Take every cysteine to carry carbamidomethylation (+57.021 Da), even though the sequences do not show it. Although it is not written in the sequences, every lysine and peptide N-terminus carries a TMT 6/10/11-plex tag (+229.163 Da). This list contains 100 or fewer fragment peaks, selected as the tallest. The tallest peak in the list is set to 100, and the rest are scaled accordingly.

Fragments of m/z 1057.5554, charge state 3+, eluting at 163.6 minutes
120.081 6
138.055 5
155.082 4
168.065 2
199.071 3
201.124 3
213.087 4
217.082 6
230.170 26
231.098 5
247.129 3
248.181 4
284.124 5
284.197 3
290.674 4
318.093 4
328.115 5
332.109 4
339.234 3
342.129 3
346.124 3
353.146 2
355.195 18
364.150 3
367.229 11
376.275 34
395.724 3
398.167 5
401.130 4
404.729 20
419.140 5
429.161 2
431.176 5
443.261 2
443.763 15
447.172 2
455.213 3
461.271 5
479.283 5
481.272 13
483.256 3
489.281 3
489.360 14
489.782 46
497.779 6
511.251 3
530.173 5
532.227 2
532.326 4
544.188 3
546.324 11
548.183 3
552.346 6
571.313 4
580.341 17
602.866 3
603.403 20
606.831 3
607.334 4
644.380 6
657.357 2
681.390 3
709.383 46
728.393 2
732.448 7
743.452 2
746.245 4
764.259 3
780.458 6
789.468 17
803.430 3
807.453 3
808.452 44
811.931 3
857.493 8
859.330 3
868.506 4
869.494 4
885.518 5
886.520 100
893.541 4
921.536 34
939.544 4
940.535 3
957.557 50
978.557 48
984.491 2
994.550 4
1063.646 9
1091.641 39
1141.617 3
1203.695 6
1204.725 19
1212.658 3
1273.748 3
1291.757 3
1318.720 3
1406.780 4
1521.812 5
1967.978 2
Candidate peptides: {"HNVEVLGILSDDTETDFVAPGENLK": "99%"}
Formula: C134[13C]8H226N32[15N]2O47; Precursor mass error: -3.3 ppm; Intensity explained: 87%; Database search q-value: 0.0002; Species: Homo sapiens; Precursor neutral mass: 3169.644 Da
Marked peaks:
m/z 886.520: y6
m/z 957.557: y7
m/z 978.557: b7
m/z 489.782: b7^2+
m/z 709.383: b4
m/z 808.452: b5
m/z 1091.641: b8
m/z 376.275: y1
m/z 921.536: b6
m/z 230.170: whole tag
m/z 404.729: b5^2+
m/z 603.403: y3
m/z 1204.725: b9
m/z 355.195: b4^2+
m/z 789.468: y5
m/z 580.341: b3
m/z 443.763: y6^2+
m/z 489.360: y2
m/z 481.272: b2
m/z 367.229: b1
m/z 546.324: b8^2+
m/z 1063.646: a8
m/z 732.448: y4
m/z 780.458: a5
m/z 552.346: a3
m/z 1203.695: y9
m/z 217.082: int(DT)
m/z 120.081: imm(F)
m/z 461.271: b6^2+
m/z 328.115: int(DTE-H2O)
m/z 419.140: int(SDDT)
m/z 1521.812: b12
m/z 231.098: int(TE)
m/z 284.124: int(PGE)
m/z 398.167: int(PGEN)
m/z 479.283: y7^2+
m/z 431.176: int(LSDD)
m/z 318.093: int(SDD)
m/z 869.494: y6-NH3
m/z 868.506: y6-H2O
m/z 1406.780: b11
m/z 213.087: int(TE-H2O)
m/z 155.082: int(PG)
m/z 290.674: b3^2+
m/z 893.541: a6
m/z 332.109: int(DDT)
m/z 939.544: y7-H2O
m/z 681.390: a4
m/z 395.724: b5-H2O^2+
m/z 1291.757: b10
m/z 811.931: b13^2+
m/z 940.535: y7-NH3
m/z 511.251: int(PGENL)
m/z 1273.748: b10-H2O
m/z 364.150: int(TDF)
m/z 201.124: int(LS)
m/z 284.197: int(LGI)
m/z 199.071: int(DT-H2O)
m/z 346.124: int(DTE)
m/z 602.866: b9^2+
m/z 1318.720: y10
m/z 339.234: a1
m/z 447.172: int(DTET)
m/z 984.491: b16^2+
m/z 1967.978: b16

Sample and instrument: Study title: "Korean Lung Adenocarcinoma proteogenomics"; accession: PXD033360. Source species: Homo sapiens. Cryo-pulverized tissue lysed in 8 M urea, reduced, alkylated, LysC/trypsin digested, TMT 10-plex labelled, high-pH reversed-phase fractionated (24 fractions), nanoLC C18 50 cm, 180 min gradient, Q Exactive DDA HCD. Sample conditions: material: lung tissue; clinical group: never-smoker lung adenocarcinoma without EGFR or ALK alteration; extract: tryptic peptides, high-pH reversed-phase fraction, global proteome; fraction: 4. Enzyme: trypsin. Instrument: Q Exactive, HCD.